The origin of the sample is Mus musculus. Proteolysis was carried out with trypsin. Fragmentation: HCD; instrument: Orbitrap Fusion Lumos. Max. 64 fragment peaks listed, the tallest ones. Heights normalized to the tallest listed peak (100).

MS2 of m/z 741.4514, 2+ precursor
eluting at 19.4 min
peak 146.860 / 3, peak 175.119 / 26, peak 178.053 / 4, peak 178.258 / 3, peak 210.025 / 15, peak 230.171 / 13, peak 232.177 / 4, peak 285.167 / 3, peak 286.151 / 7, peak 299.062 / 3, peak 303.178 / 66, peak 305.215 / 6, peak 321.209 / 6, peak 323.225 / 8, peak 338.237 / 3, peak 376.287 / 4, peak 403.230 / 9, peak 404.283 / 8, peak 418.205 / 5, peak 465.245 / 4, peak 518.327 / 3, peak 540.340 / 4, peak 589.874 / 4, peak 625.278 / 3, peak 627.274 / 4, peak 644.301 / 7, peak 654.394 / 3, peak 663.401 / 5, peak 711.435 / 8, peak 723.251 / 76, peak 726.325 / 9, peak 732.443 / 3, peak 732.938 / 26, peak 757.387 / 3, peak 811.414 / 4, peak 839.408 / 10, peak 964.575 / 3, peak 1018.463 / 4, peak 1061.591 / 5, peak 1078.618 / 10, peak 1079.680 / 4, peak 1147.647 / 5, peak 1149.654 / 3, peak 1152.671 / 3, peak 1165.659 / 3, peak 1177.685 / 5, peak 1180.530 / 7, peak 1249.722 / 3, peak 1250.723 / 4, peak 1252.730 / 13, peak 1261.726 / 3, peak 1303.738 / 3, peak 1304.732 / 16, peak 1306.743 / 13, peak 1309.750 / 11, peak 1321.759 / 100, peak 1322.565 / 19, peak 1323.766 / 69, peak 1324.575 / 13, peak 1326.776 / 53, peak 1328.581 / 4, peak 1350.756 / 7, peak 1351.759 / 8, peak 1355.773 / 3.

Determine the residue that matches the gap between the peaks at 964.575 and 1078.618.
The spacing of 114.043 matches asparagine (N), whose residue mass is 114.043.

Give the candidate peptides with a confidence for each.
[+304.2071]-VNK[+304.2071]EVER 99%

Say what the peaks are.
175.119	y1
286.151	y2-H2O
305.215	cleaved tag
376.287	a1
403.230	y3
404.283	b1
518.327	b2
540.340	b4²⁺
589.874	b5²⁺
654.394	b6²⁺
732.443	parent-H2O²⁺
732.938	parent-NH3²⁺
964.575	y5
1061.591	y6-NH3
1078.618	y6
1079.680	b4
Further peaks fit a co-eluting peptide: [+304.2071]-C[+57.0215]C[+57.0215]TLPEDQR, charge 2, m/z 741.86; its peaks: y2 303.178, y3 418.205, b2 625.278, y5 644.301, b3 726.325, y6 757.387, b4 839.408, y8 1018.463, b7 1180.530